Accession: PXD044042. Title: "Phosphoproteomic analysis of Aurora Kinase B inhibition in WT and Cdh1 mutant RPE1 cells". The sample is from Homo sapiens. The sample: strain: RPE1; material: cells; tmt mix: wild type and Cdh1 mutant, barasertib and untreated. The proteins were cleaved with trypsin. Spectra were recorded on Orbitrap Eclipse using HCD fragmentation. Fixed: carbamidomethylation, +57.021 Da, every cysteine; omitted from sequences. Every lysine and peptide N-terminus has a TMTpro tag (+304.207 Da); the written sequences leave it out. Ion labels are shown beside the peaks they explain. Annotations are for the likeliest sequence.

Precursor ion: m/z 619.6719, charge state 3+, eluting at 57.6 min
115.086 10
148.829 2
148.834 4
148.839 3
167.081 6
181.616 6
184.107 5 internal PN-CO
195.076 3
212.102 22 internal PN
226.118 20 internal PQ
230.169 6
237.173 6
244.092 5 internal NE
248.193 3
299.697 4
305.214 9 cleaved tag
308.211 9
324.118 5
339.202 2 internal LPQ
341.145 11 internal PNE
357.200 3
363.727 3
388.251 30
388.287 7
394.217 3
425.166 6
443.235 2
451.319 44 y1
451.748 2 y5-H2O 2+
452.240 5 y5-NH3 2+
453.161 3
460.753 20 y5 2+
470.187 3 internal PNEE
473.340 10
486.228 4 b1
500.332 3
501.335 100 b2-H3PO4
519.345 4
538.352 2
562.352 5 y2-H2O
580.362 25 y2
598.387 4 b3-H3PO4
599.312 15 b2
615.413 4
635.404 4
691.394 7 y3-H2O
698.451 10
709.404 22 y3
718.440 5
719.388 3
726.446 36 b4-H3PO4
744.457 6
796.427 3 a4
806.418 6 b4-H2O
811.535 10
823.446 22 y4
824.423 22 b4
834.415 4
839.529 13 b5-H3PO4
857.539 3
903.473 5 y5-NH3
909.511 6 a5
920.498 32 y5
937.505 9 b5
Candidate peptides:
1. T(ph)LPQLPNEEK - 99%
Modified residues: phosphorylation on T1; Elemental formula: C67[13C]14H136N15[15N]4O27P; Bonds covered: 8 of 9; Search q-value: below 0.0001; Protein: Centrosomal protein of 170 kDa (CEP170, Q5SW79); Species: Homo sapiens; Order not fixed by the main ion series: P3-Q4